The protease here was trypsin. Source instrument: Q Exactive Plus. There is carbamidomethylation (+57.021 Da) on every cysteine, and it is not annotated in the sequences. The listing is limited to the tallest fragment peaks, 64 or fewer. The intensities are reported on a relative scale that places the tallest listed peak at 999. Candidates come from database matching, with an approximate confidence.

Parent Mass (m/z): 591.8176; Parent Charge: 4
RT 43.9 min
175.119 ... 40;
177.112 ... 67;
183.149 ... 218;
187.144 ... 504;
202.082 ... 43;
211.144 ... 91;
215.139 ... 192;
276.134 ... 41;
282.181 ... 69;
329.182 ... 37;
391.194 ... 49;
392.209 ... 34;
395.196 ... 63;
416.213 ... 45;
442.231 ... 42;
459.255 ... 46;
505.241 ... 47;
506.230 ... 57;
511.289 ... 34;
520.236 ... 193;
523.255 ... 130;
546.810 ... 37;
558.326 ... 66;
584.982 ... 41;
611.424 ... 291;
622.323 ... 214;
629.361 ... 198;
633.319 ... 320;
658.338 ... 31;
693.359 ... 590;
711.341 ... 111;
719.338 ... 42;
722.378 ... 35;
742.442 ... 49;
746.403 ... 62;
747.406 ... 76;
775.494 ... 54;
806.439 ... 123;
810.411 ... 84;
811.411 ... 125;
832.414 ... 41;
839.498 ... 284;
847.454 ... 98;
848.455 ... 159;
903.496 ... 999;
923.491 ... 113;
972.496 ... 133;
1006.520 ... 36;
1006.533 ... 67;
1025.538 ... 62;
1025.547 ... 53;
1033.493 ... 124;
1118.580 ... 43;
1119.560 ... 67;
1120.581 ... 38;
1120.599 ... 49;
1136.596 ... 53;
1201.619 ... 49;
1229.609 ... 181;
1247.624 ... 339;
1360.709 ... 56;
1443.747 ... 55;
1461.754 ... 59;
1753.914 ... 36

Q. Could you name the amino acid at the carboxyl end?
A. Lysine [K].

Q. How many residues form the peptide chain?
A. It contains 21 residues.

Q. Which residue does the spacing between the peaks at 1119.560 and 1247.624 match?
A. Gap: 128.064 | Match: glutamine (Q) | Residue mass: 128.059

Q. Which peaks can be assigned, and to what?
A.
183.149 → internal PI-CO
187.144 → a2
202.082 → internal NS
211.144 → internal PI
215.139 → b2
276.134 → internal FQ
282.181 → internal PIA
329.182 → b3
395.196 → y3
416.213 → b4
442.231 → b8-H2O^2
459.255 → y4-CH4SO
505.241 → y4-H2O
506.230 → y4-NH3
511.289 → b5-H2O
523.255 → y4
558.326 → y5-CH4SO
622.323 → y5
629.361 → y6-CH4SO
658.338 → b6
693.359 → y6
722.378 → b13-H2O^2
742.442 → y7-CH4SO
806.439 → y7
839.498 → y8-CH4SO
903.496 → y8
972.496 → b9
1119.560 → b10
1229.609 → b11-H2O
1247.624 → b11
1360.709 → b12
1443.747 → b13-H2O
1461.754 → b13

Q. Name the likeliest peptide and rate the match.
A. TLNSLEDKAFQLTPIAVQM(ox)TK (almost certain)

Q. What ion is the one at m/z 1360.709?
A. mz=1360.709; ion=b12; description=the first 12 residues (TLNSLEDKAFQL), charge 1+